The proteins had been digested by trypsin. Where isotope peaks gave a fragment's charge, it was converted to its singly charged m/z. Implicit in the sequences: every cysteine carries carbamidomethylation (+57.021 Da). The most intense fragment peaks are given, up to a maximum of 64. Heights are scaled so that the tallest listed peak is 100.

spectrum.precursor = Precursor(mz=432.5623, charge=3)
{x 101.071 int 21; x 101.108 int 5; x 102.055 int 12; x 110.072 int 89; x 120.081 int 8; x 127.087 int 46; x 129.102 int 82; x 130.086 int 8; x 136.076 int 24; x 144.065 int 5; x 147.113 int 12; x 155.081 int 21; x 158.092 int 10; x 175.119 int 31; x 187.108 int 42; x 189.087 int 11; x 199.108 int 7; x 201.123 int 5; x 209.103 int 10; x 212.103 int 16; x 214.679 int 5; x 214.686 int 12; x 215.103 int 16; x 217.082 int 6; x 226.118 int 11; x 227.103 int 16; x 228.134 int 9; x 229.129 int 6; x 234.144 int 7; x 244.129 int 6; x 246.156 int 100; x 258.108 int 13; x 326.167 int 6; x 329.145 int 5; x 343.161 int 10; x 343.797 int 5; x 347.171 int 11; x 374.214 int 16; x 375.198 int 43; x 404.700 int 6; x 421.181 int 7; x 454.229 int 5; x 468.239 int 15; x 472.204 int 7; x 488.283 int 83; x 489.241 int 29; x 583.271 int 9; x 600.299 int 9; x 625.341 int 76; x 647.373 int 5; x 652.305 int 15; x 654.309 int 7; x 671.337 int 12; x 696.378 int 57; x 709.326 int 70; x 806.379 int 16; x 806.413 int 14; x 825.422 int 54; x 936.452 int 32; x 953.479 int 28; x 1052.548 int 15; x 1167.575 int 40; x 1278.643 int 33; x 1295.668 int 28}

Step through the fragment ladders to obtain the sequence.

The 3+ precursor at m/z 432.5623 corresponds to a neutral mass of 1294.665 Da.

Stepping through the y ions from the C-terminus, beginning from water plus a proton (19.018):
y1 175.119: +156.101 = R
y2 246.156: +71.037 = A
y3 375.198: +129.042 = E
y4 488.283: +113.085 = L/I
y5 625.341: +137.058 = H
y6 696.378: +71.037 = A
y7 825.422: +129.044 = E
y8 953.479: +128.057 = Q
y9 1052.548: +99.069 = V
y10 1167.575: +115.027 = D
From: last y ion; to: whole peptide (MH+); difference: 128.10 = K

b series | from N-terminus | start H+ (1.007):
b2 244.129: +243.122 = a gap (could be D + K, or R + S, in either order)
b? 600.299: +356.170 = a gap, not read here
b? 671.337: +71.038 = A

The matched peptide reads KDVQEAHLEAR and has a calculated mass of 1294.663 Da. The mass differences alone cannot distinguish L from I.

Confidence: very high, 99%
Peak annotations:
101.071 imm. Q
101.108 a1
102.055 imm. E
110.072 imm. H
158.092 y1-NH3
175.119 y1
187.108 int. DV-CO
209.103 int. AH
215.103 int. DV
226.118 b2-H2O
227.103 b2-NH3
228.134 int. VQ
229.129 y2-NH3
244.129 b2
246.156 y2
258.108 int. QE
326.167 b3-NH3
329.145 int. QEA
343.161 int. DVQ
375.198 y3
404.700 b7(2+)
454.229 b4-NH3
468.239 y8-H2O(2+)
472.204 int. DVQE
488.283 y4
583.271 b5-NH3
600.299 b5
625.341 y5
654.309 b6-NH3
671.337 b6
696.378 y6
825.422 y7
936.452 y8-NH3
953.479 y8
1052.548 y9
1167.575 y10
1295.668 precursor